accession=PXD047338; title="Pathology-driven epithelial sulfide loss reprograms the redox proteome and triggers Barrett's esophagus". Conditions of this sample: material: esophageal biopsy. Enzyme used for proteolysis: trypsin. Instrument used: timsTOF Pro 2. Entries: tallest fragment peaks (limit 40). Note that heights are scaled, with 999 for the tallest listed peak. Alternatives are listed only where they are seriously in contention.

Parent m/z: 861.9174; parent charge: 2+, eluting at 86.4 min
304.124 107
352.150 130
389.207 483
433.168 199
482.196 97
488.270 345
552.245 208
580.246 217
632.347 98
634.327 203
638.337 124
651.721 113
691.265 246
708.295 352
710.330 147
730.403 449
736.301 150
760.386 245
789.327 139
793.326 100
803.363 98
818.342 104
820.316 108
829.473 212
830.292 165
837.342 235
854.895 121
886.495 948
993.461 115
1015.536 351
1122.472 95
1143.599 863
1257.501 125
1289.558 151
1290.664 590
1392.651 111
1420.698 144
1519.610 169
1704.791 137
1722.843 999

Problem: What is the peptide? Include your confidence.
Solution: GM[+15.9949]VEFQEGVELVDVR
Reliability: high, 99%

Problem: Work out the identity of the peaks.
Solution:
- 389.207: y3
- 730.403: y6
- 829.473: y7
- 886.495: y8
- 1015.536: y9
- 1143.599: y10
- 1290.664: y11
- 433.168: b4
- 580.246: b5
- 708.295: b6
- 837.342: b7
- 1122.472: b10
- 691.265: b6-NH3
- 820.316: b7-NH3
- 552.245: a5